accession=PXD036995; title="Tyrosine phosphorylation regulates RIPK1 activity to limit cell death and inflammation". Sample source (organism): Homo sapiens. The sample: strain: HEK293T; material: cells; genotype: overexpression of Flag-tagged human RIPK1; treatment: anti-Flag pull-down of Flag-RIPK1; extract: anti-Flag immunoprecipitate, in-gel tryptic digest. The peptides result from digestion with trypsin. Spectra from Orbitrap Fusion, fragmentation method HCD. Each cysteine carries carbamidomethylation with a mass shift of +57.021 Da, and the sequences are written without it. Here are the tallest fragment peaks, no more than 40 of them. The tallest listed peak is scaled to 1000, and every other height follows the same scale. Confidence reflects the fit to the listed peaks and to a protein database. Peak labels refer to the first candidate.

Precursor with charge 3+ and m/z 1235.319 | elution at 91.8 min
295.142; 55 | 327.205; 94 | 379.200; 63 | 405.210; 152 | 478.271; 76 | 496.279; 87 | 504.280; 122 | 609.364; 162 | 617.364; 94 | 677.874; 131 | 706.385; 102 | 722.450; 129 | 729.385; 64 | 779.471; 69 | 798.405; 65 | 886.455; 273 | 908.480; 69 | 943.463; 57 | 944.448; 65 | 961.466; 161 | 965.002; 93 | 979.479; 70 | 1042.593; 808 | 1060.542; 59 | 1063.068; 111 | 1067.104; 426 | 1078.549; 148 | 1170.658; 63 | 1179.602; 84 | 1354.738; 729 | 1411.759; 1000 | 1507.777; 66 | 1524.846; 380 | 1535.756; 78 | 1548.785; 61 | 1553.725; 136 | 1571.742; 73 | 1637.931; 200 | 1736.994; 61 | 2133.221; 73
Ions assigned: y3 +TER 405.210, y4 +V 504.280, y5 +I 617.364, y9 1042.593, y10 +Q 1170.658, y12 +PS 1354.738, y12(2+) 677.874, y13 +G 1411.759, y13(2+) 706.385, y14 +L 1524.846, y15 +I 1637.931, y16 +V 1736.994, y20 2133.221, y20(2+) 1067.104, b3 +NVI 327.205, b7 729.385, b9 +SY 979.479, b10 +V 1078.549, b11 +T 1179.602, b15 1571.742, b8-H2O 798.405, b9-H2O 961.466, b10-H2O 1060.542, b15-H2O 1553.725, internal PPTTV 496.279, internal PPTTVI 609.364
Peptide call: NVIATETSYVTGSTM[Oxidation]PPTTVILGPSQPQSLIVTER
Match probability: 90%
Elemental formula: C161H267N41O56S
Calculated monoisotopic mass: 3702.9026 Da
Intensity explained: 81%
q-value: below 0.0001
Protein: Desmoglein-2 (DSG2, Q14126)
Residues: 932-966
Protein's organism: Homo sapiens